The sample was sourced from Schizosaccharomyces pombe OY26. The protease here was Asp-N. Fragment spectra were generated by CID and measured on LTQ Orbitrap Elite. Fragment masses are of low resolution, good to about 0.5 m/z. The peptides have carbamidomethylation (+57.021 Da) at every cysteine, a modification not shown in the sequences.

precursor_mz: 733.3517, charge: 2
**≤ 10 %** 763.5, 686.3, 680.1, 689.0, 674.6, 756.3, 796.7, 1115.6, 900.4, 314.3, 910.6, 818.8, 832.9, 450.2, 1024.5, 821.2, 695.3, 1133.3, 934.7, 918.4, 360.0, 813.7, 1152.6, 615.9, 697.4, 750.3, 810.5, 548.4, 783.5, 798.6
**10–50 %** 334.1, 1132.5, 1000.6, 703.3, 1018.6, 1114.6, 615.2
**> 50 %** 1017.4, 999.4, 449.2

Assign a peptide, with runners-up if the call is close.
* [Acetyl]-SAIQNFNTVDPFA, probability 99%

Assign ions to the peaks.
[(1017.4, "b9+"), (999.4, "b9-H2O+"), (449.2, "y4+"), (334.1, "y3+"), (1132.5, "b10+"), (1000.6, "b9-H2O+ isotope"), (703.3, "b6+"), (1114.6, "b10-H2O+"), (763.5, "y7+"), (686.3, "b6-NH3+"), (900.4, "b8-H2O+"), (314.3, "b3+"), (450.2, "y4+ isotope"), (1024.5, "y9+"), (1133.3, "b10+ isotope"), (918.4, "b8+"), (1152.6, "y10+"), (548.4, "y5+")]

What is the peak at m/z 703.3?
m/z 703.3 corresponds to b6+, i.e. the first 6 residues (SAIQNF), charge 1+.

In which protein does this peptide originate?
Protein translation factor sui1 (sui1, P79060), residues 2 to 14.